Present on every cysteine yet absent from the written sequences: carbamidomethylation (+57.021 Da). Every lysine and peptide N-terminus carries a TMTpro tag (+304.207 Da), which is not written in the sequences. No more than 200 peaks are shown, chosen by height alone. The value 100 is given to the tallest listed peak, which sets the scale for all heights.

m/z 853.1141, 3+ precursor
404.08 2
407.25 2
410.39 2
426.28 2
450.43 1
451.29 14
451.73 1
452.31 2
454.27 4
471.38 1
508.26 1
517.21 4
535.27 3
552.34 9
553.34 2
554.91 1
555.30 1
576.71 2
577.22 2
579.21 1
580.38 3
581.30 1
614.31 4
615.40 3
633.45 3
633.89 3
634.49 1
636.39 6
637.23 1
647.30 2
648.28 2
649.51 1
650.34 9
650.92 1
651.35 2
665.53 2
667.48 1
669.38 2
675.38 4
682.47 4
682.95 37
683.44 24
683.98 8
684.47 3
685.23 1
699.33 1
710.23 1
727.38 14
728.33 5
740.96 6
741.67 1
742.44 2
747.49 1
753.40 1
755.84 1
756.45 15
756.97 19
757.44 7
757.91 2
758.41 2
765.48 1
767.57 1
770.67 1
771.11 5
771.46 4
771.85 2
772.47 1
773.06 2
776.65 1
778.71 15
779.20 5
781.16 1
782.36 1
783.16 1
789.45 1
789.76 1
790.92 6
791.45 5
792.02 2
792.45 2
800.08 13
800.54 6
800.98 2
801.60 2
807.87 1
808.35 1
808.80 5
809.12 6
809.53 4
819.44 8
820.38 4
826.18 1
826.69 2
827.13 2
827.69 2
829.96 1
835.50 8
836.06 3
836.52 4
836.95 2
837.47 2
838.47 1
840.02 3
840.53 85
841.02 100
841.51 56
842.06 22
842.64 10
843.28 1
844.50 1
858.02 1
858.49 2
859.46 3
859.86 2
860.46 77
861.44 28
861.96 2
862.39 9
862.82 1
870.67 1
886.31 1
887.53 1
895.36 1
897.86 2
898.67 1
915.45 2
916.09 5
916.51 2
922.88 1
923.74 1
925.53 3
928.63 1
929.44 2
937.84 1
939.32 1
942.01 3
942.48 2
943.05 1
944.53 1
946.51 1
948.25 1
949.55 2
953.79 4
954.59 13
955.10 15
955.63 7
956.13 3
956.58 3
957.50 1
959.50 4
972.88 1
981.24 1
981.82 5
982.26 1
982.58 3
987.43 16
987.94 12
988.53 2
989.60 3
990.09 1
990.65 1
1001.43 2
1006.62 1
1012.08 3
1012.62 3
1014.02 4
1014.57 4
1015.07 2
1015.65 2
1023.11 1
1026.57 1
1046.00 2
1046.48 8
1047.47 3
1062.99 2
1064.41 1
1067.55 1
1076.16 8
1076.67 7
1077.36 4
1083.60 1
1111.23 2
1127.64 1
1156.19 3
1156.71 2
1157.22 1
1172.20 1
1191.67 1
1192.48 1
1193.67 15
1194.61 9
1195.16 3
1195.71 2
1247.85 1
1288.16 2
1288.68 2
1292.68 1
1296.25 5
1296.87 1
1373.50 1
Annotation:
y4: 535.27
y5 +D: 650.34
y7 +PI: 860.46
y8 +V: 959.50
y9 +S: 1046.48
y10 +F: 1193.67
b4: 675.38
b10^2+: 682.95
b11^2+ +F: 756.45
b12^2+ +S: 800.08
b15^2+ +VPI: 954.59
b17^2+ +DQ: 1076.16
b13-H2O^2+: 840.53
y7 isotope: 861.44
y9 isotope: 1047.47
y10 isotope: 1194.61
Sequence: SLGLPENHIVFSVPIDQCID
Conf.: almost certain, 99%
Modifications: only the fixed ones
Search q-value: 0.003
Measured neutral mass: 2556.320 Da
Cleavage: one end was not made by the enzyme
Stretches of unproven order: S1-L4, P5-V10, P14-I15, C18-D20

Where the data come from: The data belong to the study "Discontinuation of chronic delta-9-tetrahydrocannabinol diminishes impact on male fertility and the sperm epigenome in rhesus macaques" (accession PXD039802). The sample was obtained from Macaca mulatta. Recorded for this sample: run type: fraction series; material: seminal fluid; mixed conditions: pre-THC, moderate THC, heavy THC and post-discontinuation samples plus pooled reference. The protein sample was treated with trypsin for digestion. For these measurements the instrument was Orbitrap Fusion. Low-resolution MS/MS; allow 0.5 m/z on fragment masses.